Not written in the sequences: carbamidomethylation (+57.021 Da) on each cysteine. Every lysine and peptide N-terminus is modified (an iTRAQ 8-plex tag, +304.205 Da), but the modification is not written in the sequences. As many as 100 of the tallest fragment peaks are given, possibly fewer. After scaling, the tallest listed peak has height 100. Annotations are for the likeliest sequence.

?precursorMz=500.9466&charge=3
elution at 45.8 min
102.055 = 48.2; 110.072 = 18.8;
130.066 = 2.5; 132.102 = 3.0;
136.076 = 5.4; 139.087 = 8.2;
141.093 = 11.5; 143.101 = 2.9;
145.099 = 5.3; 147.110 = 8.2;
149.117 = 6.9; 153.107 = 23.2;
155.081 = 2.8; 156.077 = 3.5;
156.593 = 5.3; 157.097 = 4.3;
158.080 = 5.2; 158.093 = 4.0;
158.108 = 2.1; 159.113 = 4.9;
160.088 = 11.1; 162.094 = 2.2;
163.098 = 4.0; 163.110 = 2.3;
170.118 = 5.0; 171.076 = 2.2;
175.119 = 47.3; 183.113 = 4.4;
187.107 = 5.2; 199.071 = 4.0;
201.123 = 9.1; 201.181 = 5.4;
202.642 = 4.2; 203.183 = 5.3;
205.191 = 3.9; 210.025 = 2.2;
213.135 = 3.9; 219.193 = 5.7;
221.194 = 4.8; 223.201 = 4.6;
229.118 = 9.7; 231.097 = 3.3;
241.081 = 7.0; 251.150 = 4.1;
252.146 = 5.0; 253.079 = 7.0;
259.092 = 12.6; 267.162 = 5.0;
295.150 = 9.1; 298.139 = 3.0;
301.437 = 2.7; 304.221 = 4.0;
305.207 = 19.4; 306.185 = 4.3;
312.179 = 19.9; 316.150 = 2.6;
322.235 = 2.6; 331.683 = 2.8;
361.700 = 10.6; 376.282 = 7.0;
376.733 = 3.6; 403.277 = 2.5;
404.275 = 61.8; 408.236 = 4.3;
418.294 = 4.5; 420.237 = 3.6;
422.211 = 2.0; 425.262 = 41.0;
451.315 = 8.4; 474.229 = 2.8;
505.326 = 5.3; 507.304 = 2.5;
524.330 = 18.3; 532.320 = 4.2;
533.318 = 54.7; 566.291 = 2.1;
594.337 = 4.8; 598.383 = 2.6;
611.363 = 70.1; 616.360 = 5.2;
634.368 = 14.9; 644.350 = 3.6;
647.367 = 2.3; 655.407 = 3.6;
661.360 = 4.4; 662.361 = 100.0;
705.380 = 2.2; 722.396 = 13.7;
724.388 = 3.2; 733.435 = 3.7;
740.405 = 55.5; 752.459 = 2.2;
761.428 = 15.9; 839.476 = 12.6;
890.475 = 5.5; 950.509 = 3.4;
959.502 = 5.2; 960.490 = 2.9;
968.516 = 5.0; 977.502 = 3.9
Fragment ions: 175.119 is y1 +R, 312.179 is y2 +H, 156.593 is y2++, 425.262 is y3 +L, 213.135 is y3++, 524.330 is y4 +V, 611.363 is y5 +S, 306.185 is y5++, 740.405 is y6 +E, 839.476 is y7 +V, 420.237 is y7++, 968.516 is y8 +E, 404.275 is b1 +V, 533.318 is b2 +E, 662.361 is b3 +E, 761.428 is b4 +V, 890.475 is b5 +E, 977.502 is b6 +S, 158.093 is y1-NH3, 295.150 is y2-NH3, 408.236 is y3-NH3, 507.304 is y4-NH3, 594.337 is y5-NH3, 722.396 is y6-H2O, 361.700 is y6-H2O++, 950.509 is y8-H2O, 644.350 is b3-H2O, 959.502 is b6-H2O, 376.282 is a1, 505.326 is a2, 634.368 is a3, 733.435 is a4, 159.113 is int SV-CO, 187.107 is int SV, 201.123 is int EV-CO, 229.118 is int EV, 231.097 is int EE-CO, 241.081 is int EE-H2O, 251.150 is int LH, 259.092 is int EE, 298.139 is int VES-H2O, 316.150 is int VES, 102.055 is imm E, 110.072 is imm H
ID: VEEVESVLHR (prob. 99%)
Modifications: only the fixed ones
Elemental formula: C58[13C]7H109N18[15N]O21
Calculated monoisotopic mass: 1499.8251 Da
Precursor error: -4.7 ppm
Intensity explained: 73%
Cleavages seen: 9 of 9
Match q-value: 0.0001
Order not shown by the fragments: none

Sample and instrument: Derived from Penaeus vannamei. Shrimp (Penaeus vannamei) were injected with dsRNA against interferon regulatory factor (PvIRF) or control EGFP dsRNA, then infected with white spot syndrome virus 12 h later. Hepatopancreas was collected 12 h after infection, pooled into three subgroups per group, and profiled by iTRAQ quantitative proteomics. Experimental condition: material: hepatopancreas; treatment: white spot syndrome virus infection; time: 12 h post infection. Enzyme used for proteolysis: trypsin. Measurements were performed with Q Exactive HF as the instrument.